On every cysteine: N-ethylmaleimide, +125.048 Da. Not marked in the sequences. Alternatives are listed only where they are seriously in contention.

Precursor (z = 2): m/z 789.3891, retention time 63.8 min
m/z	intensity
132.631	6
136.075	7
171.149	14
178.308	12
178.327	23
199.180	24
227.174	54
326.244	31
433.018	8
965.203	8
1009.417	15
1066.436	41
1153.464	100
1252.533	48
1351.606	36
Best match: ILVVSGGNFGCGSSR - fairly confident
PTMs: only the fixed ones; Formula: C67H108N20O22S; Error: -2.0 ppm; Backbone bonds with an ion: 5 of 14; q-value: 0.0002; Measured neutral mass: 1576.764 Da; Residues whose order the peaks leave open: G7-R15
Fragment assignments: 199.180: a2; 227.174: b2; 326.244: b3; 1009.417: y9; 1066.436: y10; 1153.464: y11; 1252.533: y12; 1351.606: y13

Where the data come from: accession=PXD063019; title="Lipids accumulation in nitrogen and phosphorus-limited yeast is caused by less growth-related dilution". Species listed for the study: Yarrowia lipolytica and Rhodotorula toruloides. Recorded for this sample: strain: IFO0880; material: cells; method: label-free data-dependent acquisition, Orbitrap Fusion Lumos. Proteolytic enzyme: trypsin. For these spectra the fragmentation method was HCD.